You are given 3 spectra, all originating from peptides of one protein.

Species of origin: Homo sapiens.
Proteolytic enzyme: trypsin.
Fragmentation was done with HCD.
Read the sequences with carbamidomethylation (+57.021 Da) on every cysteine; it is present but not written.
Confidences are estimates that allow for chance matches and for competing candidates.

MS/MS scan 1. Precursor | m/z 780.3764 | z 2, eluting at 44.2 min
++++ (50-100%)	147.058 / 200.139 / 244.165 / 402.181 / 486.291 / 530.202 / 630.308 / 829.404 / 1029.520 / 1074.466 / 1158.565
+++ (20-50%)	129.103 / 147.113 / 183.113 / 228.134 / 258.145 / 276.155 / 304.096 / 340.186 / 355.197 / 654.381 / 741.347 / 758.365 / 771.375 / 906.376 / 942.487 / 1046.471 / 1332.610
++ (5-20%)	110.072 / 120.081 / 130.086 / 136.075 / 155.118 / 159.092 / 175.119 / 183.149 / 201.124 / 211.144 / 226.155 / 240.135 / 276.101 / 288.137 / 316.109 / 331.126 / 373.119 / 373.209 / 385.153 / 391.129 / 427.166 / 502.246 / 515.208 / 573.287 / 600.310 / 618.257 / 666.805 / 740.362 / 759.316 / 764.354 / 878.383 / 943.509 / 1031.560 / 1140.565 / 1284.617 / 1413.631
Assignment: (+43.01)-NLMESLAQGAEEPK
Match probability: 0.99
What each peak is:
mz,ion
147.113,y1
244.165,y2
373.209,y3
502.246,y4
573.287,y5
630.308,y6
758.365,y7
829.404,y8
942.487,y9
1029.520,y10
1158.565,y11
402.181,b3
618.257,b5
1413.631,b13
129.103,y1-H2O
130.086,y1-NH3
226.155,y2-H2O
355.197,y3-H2O
740.362,y7-H2O
741.347,y7-NH3
385.153,b3-NH3

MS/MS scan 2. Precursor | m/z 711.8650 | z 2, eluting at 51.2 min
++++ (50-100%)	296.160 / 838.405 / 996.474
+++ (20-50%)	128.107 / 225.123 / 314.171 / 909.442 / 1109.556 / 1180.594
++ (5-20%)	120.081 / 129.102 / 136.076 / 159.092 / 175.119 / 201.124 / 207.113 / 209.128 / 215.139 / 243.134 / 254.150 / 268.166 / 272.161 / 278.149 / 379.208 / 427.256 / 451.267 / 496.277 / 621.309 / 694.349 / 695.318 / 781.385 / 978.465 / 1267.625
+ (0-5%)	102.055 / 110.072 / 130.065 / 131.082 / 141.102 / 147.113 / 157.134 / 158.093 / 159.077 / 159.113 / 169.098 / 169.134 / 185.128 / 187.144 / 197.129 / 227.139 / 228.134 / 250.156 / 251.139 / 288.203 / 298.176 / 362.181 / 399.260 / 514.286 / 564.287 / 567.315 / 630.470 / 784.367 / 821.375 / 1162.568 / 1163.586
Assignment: (+42.01)-LSALSAGSNEYLR
Match probability: 0.99
What each peak is:
mz,ion
175.119,y1
288.203,y2
451.267,y3
694.349,y5
781.385,y6
838.405,y7
909.442,y8
996.474,y9
1109.556,y10
1180.594,y11
1267.625,y12
243.134,b2
314.171,b3
427.256,b4
514.286,b5
158.093,y1-NH3
821.375,y7-NH3
978.465,y9-H2O
225.123,b2-H2O
296.160,b3-H2O
496.277,b5-H2O
567.315,b6-H2O
128.107,a1
215.139,a2
399.260,a4
131.082,internal SA-CO
157.134,internal AL-CO
159.077,internal SA
185.128,internal AL
201.124,internal LS
254.150,internal SAL-H2O
272.161,internal SAL
102.055,immonium E
136.076,immonium Y

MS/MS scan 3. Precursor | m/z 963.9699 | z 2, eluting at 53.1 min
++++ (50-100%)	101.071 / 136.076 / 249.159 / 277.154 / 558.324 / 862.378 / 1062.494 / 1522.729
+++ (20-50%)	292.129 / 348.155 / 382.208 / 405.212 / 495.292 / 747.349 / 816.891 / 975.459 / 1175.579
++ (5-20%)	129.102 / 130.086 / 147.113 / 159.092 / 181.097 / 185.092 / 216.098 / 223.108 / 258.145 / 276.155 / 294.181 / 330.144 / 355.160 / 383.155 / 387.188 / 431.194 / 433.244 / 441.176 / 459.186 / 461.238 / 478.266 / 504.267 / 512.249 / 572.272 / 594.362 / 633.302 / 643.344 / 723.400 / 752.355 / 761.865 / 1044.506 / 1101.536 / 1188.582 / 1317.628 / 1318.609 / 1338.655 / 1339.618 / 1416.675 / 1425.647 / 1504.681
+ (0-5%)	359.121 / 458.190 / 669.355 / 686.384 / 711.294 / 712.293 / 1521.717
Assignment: IYQPSYLSIN(+0.98)NEVEEK
Match probability: 0.98
What each peak is:
mz,ion
147.113,y1
276.155,y2
504.267,y4
633.302,y5
747.349,y6
862.378,y7
975.459,y8
1062.494,y9
1175.579,y10
761.865,y13^2
277.154,b2
405.212,b3
752.355,b6
1522.729,b13
129.102,y1-H2O
130.086,y1-NH3
258.145,y2-H2O
387.188,y3-H2O
816.891,y14-H2O^2
572.272,b5-NH3
249.159,a2
185.092,internal PS
292.129,internal YQ
330.144,internal PSY-H2O
348.155,internal PSY
359.121,internal N(+0.98)NE
458.190,internal N(+0.98)NEV
461.238,internal PSYL
101.071,immonium Q
136.076,immonium Y

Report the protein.
Mitogen-activated protein kinase kinase kinase 5 (MAP3K5, Q99683).

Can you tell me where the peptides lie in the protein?
IYQPSYLSINNEVEEK (569-584), LSALSAGSNEYLR (951-963), NLMESLAQGAEEPK (1068-1081).

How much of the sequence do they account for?
The coverage comes to 43 of 1374 residues, or 3%.